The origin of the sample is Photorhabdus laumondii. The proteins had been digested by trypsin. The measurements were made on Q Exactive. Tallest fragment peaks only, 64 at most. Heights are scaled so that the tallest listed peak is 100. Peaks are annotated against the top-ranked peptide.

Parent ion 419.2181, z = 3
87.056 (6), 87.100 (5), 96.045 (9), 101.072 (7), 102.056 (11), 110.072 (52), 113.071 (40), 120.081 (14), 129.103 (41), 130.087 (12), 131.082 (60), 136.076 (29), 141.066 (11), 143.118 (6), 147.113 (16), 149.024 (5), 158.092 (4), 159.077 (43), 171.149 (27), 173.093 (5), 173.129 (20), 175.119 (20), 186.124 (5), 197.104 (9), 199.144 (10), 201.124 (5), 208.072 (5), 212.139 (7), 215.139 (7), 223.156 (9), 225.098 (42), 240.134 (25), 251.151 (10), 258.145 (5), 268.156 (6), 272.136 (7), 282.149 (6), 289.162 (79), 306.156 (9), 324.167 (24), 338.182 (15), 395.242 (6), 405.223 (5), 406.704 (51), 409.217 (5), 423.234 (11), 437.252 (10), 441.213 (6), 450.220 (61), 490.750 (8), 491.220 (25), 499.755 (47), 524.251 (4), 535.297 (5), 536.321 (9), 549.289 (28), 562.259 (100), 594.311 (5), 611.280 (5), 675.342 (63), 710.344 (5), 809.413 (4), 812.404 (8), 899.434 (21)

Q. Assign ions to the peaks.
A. 87.056 is immonium N, 110.072 is immonium H, 131.082 is a2, 141.066 is b2-H2O, 158.092 is y1-NH3, 159.077 is b2, 171.149 is internal VV-CO, 173.129 is internal TV-CO, 175.119 is y1, 197.104 is internal SH-CO, 199.144 is internal VV, 201.124 is internal TV, 223.156 is internal HI-CO, 225.098 is internal SH, 240.134 is b3-H2O, 251.151 is internal HI, 258.145 is b3, 272.136 is y2-NH3, 282.149 is b6-H2O++, 289.162 is y2, 306.156 is internal VSH-H2O, 324.167 is internal VSH, 338.182 is internal SHI, 406.704 is y7++, 409.217 is internal SHIA, 423.234 is internal VVSH, 437.252 is internal VSHI, 441.213 is y8-H2O++, 450.220 is y8++, 490.750 is y9-H2O++, 491.220 is y4, 499.755 is y9++, 549.289 is y10++, 562.259 is y5, 675.342 is y6, 812.404 is y7, 899.434 is y8

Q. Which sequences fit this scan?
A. GTVVSHIASDNR [very strong, 99%]

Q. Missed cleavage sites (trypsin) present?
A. No missed cleavages.

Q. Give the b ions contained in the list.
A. b2 and b3.

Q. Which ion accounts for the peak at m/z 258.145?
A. The peak at m/z 258.145 is the ion b3, which here means the first 3 residues (GTV), charge 1+.